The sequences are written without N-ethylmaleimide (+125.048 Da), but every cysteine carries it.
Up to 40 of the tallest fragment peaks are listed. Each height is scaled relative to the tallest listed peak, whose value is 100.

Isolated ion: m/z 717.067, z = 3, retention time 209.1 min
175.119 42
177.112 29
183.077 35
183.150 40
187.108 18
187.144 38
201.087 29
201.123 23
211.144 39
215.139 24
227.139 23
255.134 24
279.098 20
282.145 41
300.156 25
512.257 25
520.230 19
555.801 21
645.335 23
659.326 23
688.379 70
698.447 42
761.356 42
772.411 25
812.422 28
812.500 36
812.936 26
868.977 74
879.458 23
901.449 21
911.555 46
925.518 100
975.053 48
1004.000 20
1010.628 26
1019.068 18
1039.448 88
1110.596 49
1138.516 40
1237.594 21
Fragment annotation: 175.119 = y1 +R | 512.257 = y4 +HEA | 659.326 = y5 +F | 772.411 = y6 +L | 901.449 = y7 +E | 868.977 = y14²⁺ | 925.518 = y15²⁺ +L | 975.053 = y16²⁺ +V | 201.087 = b2 +(ac)-AS | 300.156 = b3 +V | 1110.596 = y9-NH3 | 555.801 = y9-NH3²⁺ | 183.077 = b2-H2O | 282.145 = b3-H2O | 187.108 = internal-SV
Putative peptide: (ac)-ASVLLNRPELLELFHEAR (leaning, 75%)

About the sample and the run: Sample source (organism): Drosophila melanogaster. Experimental condition: strain: S2R+; material: cells; genotype: control knockdown (lacZ dsRNA). The peptides result from digestion with trypsin. The mass spectrometer used was Q Exactive Plus, with HCD as the fragmentation method.